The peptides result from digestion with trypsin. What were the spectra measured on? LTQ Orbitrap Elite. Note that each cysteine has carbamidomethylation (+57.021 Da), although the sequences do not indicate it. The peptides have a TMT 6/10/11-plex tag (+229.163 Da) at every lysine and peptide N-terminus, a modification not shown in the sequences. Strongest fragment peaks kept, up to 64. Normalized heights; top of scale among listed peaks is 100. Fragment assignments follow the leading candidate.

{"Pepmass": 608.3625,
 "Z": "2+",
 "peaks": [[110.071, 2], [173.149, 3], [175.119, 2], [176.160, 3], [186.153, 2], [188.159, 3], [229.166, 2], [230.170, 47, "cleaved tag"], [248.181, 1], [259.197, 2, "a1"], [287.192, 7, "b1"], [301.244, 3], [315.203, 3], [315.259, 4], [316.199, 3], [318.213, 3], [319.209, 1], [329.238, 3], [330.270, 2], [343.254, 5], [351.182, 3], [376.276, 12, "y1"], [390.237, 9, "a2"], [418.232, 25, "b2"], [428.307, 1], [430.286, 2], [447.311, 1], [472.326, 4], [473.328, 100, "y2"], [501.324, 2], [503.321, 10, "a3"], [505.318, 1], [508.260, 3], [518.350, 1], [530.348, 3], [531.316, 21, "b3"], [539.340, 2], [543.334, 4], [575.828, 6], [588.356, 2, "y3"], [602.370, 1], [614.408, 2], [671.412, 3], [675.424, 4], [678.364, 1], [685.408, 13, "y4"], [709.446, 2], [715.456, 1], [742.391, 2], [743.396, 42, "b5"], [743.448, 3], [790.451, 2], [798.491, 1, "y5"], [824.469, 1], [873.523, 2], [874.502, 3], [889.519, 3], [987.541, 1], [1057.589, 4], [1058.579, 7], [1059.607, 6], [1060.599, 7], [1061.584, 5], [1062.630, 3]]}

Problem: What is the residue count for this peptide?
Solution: It has 7 residues.

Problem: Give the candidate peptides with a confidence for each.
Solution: GMLPDPK
Estimated probability: 99%

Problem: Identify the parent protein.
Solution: ADP/ATP translocase 1 (Slc25a4, Q05962), residues 200 to 206 (shared; other genes: 1).

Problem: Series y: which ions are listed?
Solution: y1, y2, y3, y4 and y5.

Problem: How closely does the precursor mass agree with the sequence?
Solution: Taking 608.3622 as the calculated m/z, the error equals +0.5 ppm.

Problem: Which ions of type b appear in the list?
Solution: b1, b2, b3 and b5.